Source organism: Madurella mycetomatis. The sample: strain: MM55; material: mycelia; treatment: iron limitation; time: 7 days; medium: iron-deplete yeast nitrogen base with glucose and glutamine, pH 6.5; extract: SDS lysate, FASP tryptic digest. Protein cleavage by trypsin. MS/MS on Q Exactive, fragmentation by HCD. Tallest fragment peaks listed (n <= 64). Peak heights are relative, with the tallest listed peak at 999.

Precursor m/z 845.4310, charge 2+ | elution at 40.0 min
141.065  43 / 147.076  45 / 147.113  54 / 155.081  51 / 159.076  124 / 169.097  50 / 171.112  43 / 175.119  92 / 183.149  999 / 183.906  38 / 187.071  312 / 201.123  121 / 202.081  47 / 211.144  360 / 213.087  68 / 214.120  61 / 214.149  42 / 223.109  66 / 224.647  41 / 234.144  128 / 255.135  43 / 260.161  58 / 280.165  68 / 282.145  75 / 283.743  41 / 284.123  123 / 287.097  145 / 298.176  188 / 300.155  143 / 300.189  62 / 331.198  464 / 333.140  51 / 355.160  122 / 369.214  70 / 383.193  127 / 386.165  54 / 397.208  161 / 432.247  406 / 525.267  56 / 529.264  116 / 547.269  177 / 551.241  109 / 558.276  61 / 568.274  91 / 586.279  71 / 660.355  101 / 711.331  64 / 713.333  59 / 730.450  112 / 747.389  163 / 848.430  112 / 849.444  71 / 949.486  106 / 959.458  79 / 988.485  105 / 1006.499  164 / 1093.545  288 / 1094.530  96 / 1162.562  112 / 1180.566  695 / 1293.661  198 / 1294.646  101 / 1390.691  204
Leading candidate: GELPISSGTTSLDTPSK, probability 99%
Chemical formula: C71H120N18O29; Monoisotopic mass: 1688.8469 Da; Source protein: Heat shock protein hsp88 (MMYC01_200975, A0A175WGF5); Protein positions: 610-626; Species: Madurella mycetomatis; Observed mass: 1688.847 Da
Assignments:
* 147.113 = y1
* 159.076 = a2
* 183.149 = int LP-CO
* 187.071 = b2
* 201.123 = int IS
* 211.144 = int LP
* 234.144 = y2
* 280.165 = int PIS-H2O
* 282.145 = b3-H2O
* 298.176 = int PIS
* 300.155 = b3
* 331.198 = y3
* 333.140 = int SSGT
* 369.214 = a4
* 397.208 = b4
* 432.247 = y4
* 529.264 = y5-H2O
* 547.269 = y5
* 660.355 = y6
* 747.389 = y7
* 848.430 = y8
* 949.486 = y9
* 988.485 = y10-H2O
* 1006.499 = y10
* 1093.545 = y11
* 1162.562 = y12-H2O
* 1180.566 = y12
* 1293.661 = y13
* 1390.691 = y14